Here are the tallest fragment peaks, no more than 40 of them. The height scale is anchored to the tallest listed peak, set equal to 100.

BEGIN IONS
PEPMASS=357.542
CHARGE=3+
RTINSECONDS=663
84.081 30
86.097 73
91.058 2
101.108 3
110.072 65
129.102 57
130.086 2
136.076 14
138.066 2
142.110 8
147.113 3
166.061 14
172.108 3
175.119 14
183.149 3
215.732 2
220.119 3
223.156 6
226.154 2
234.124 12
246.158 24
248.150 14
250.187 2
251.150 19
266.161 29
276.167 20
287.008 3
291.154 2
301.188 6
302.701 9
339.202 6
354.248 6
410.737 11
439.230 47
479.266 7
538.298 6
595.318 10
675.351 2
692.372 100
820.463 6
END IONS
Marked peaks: 692.372 [y6+]; 86.097 [imm(L/I)]; 110.072 [imm(H)]; 439.230 [y3+]; 84.081 [imm(K-NH3)]; 266.161 [internal-HK]; 276.167 [y2+]; 251.150 [b2+]; 136.076 [imm(Y)]; 175.119 [y1+]; 410.737 [y7++]; 595.318 [y5+]; 479.266 [y8++]; 538.298 [y4+]; 223.156 [a2+]; 820.463 [y7+]; 220.119 [y3++]; 101.108 [imm(K)]; 226.154 [internal-KP]; 675.351 [y6-NH3+]
Leading candidate: LHKPGVYTR (almost certain)
Formula: C49H79N15O12
Calculated mass: 1069.6033 Da
Intensity explained: 72%
Bonds covered: 8 of 8
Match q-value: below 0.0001
Protein: Hepatocyte growth factor activator serine protease (HGFAC, Q04756)
Residues: 625-633
Organism: Homo sapiens
Measured neutral mass: 1069.604 Da

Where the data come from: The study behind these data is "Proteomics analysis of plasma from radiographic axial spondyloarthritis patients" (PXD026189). The sample was taken from Homo sapiens. Sample details: material: depleted plasma; treatment: adalimumab; clinical group: axial spondyloarthritis, non-responder. The protein sample was treated with trypsin for digestion. The instrument used was Q Exactive HF.